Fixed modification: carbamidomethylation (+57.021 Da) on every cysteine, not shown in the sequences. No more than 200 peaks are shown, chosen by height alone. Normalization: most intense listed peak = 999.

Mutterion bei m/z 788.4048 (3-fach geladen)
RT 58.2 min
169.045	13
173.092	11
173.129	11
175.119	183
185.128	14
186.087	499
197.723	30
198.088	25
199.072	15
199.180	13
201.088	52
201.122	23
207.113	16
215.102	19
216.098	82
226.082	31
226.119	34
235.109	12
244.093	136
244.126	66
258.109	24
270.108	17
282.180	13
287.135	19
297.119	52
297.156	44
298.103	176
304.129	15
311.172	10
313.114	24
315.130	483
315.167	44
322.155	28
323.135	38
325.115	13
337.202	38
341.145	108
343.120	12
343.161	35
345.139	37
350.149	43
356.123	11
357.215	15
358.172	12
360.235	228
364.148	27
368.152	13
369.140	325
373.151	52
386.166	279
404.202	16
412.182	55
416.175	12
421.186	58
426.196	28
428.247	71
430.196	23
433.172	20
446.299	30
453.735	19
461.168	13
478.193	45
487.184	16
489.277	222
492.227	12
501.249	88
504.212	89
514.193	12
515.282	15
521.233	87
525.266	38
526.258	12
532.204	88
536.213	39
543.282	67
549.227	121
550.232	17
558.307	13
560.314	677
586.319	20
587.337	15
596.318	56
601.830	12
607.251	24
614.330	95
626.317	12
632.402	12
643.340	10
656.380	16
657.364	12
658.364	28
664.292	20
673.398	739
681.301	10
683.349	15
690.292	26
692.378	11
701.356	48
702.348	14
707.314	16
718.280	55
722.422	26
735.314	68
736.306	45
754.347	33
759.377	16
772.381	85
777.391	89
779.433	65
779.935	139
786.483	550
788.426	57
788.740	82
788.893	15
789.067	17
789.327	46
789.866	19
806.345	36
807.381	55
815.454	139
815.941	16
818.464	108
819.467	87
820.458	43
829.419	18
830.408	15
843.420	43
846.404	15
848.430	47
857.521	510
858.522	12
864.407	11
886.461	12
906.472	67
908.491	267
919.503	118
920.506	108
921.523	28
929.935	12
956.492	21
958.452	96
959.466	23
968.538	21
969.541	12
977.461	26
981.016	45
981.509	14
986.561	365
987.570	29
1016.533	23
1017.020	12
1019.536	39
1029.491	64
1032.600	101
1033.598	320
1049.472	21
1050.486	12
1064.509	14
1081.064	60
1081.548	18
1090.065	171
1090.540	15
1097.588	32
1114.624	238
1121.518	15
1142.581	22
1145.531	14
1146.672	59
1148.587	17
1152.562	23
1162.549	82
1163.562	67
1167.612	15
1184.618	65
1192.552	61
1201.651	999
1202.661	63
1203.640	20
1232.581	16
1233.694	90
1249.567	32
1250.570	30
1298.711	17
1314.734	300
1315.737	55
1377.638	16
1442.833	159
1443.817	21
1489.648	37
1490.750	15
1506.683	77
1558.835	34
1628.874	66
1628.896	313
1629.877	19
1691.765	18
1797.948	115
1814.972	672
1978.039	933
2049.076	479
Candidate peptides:
  ANEAYWADKISQEALLAEGKR 0.99
Formula: C104H163N29O34 | Intensity explained: 70% | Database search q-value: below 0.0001 | Taxon: Sordaria macrospora | Observed mass: 2362.193 Da | Residues whose order the peaks leave open: A1-N2, G19-K20
Peak labels: EA-CO internal at 173.092 | IS-CO internal at 173.129 | y1 at 175.119 | AL internal at 185.128 | b2 at 186.087 | SQ-H2O internal at 198.088 | EA internal at 201.088 | IS internal at 201.122 | AY-CO internal at 207.113 | SQ internal at 216.098 | NE-H2O internal at 226.082 | AY internal at 235.109 | NE internal at 244.093 | QE internal at 258.109 | a3 at 287.135 | b3-H2O at 297.119 | b3-NH3 at 298.103 | b3 at 315.130 | ADK internal at 315.167 | YW-CO internal at 322.155 | y6++ at 337.202 | SQE internal at 345.139 | YW internal at 350.149 | DKI internal at 357.215 | a4 at 358.172 | y3 at 360.235 | EAY internal at 364.148 | b4-H2O at 368.152 | b4-NH3 at 369.140 | WAD internal at 373.151 | b4 at 386.166 | SQEA internal at 416.175 | AYW internal at 421.186 | ADKI internal at 428.247 | NEAY internal at 478.193 | y4 at 489.277 | AYWA internal at 492.227 | WADK internal at 501.249 | a5 at 521.233 | b5-NH3 at 532.204 | YWAD internal at 536.213 | b5 at 549.227 | EAYW internal at 550.232 | y5 at 560.314 | y6 at 673.398 | a6 at 707.314 | b6-NH3 at 718.280 | b6 at 735.314 | y14++ at 779.433 | y7 at 786.483 | b7 at 806.345 | y8 at 857.521 | y8 isotope at 858.522 | y17-NH3++ at 981.016 | y17-NH3++ isotope at 981.509 | y9 at 986.561 | y9 isotope at 987.570 | y18-NH3++ at 1016.533 | b9 at 1049.472 | y10-NH3 at 1097.588 | y10 at 1114.624 | b10-NH3 at 1145.531 | b10 at 1162.549 | b10 isotope at 1163.562 | y11-NH3 at 1184.618 | y11 at 1201.651 | y11 isotope at 1202.661 | y12 at 1314.734 | y12 isotope at 1315.737 | b12 at 1377.638 | y13 at 1442.833 | b13-NH3 at 1489.648 | b13 at 1506.683 | y15 at 1628.896 | y16-NH3 at 1797.948 | y16 at 1814.972 | y17 at 1978.039 | y18 at 2049.076

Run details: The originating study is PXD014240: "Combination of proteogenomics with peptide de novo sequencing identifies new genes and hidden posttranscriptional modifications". Species of origin: Sordaria macrospora. Conditions of this sample: strain: R19027 (wild type); genotype: wild type; genome: PRJNA391581; material: mycelium; time: 7 days; medium: BMM liquid medium; method: trypsin digestion, pH 8. enzyme=trypsin.